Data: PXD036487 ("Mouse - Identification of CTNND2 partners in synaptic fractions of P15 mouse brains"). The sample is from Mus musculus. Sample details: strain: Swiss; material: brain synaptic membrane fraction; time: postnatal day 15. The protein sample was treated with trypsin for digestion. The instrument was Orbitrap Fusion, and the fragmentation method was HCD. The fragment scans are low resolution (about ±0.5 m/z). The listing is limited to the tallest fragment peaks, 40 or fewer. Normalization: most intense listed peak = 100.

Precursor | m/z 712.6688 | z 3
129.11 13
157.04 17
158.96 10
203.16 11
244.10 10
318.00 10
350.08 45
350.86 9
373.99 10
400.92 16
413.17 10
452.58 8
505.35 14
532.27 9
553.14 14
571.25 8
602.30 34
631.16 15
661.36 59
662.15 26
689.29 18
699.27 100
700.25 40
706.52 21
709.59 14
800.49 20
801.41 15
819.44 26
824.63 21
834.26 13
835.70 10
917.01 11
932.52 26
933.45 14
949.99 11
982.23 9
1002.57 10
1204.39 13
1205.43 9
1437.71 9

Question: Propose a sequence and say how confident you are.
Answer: KSASQESTLSDDSTPPSSSPK [high]

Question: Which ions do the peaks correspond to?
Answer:
699.27 y7
350.08 y7^2
700.25 y7 iso1
602.30 y6
819.44 b8
932.52 b9
800.49 y8
400.92 y8^2
631.16 b6
933.45 b9 iso1
505.35 y5
129.11 y1-18
1204.39 y12
244.10 y2
373.99 b4
1002.57 y10
1205.43 y12 iso1
1437.71 b14

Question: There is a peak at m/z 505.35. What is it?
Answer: The signal at m/z 505.35 corresponds to y5, namely the last 5 residues (SSSPK), charge 1+.